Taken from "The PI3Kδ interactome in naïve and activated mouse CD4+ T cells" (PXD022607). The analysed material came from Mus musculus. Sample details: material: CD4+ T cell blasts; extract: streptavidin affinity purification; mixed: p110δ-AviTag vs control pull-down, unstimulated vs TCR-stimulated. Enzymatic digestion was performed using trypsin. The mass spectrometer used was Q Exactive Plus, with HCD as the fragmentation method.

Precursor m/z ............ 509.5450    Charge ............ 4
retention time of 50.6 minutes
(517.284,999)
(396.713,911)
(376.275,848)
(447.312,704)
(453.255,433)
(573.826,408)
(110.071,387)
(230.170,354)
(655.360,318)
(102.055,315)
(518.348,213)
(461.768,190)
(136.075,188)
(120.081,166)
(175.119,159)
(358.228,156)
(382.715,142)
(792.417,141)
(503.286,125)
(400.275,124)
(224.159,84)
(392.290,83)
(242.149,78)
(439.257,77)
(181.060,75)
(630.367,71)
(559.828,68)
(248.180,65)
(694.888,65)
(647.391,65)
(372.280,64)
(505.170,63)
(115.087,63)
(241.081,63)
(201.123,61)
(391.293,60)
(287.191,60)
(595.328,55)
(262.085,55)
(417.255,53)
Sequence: [TMT6plex]-QPAEHLQLLEEAAK[TMT6plex] - 0.99
Calculated mass: 2034.1515 Da
Precursor error: -0.3 ppm
Cleavages seen: 11 of 13
Observed mass: 2034.151 Da
Fragment ions:
102.06: imm. E
110.07: imm. H
224.16: y2^2+
230.17: tag ion
242.15: internal LQ
358.23: b1
376.28: y1
396.71: b5^2+
447.31: y2
453.26: b6^2+
517.28: b7^2+
518.35: y3
573.83: b8^2+
630.37: b9^2+
647.39: y4
655.36: b4
694.89: b10^2+
792.42: b5